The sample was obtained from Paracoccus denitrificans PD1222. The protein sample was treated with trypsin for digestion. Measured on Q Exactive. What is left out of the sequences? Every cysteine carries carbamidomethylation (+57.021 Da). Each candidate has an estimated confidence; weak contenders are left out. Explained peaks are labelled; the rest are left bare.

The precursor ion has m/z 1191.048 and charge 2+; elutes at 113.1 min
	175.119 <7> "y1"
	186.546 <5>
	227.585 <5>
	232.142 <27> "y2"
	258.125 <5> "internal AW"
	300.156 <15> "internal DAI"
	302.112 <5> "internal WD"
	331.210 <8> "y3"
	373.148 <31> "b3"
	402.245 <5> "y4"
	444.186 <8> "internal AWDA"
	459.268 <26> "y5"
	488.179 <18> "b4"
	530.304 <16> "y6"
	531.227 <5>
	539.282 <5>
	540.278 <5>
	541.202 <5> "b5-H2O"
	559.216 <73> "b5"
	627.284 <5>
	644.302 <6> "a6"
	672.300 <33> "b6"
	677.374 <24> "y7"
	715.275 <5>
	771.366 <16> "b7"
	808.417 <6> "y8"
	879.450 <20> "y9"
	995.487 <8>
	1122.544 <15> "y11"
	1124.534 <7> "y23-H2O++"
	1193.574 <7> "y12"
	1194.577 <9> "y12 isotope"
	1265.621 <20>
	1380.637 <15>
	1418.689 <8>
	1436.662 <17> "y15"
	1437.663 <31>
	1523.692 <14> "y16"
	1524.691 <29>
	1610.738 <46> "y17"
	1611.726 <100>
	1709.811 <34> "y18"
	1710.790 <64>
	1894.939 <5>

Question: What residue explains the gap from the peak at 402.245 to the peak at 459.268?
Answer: Spacing 57.023 -> glycine (G), residue mass 57.021.

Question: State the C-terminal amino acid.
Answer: Arginine, R.

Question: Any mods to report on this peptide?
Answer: No modification to report.

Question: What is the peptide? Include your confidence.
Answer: DAWDAIVSSGDAAQDAMFAGAVGR (99%)

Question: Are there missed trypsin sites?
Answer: Missed cleavages: none.

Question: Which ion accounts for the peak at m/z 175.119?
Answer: m/z 175.119 is assigned as y1, that is, the last residue (R), charge 1+.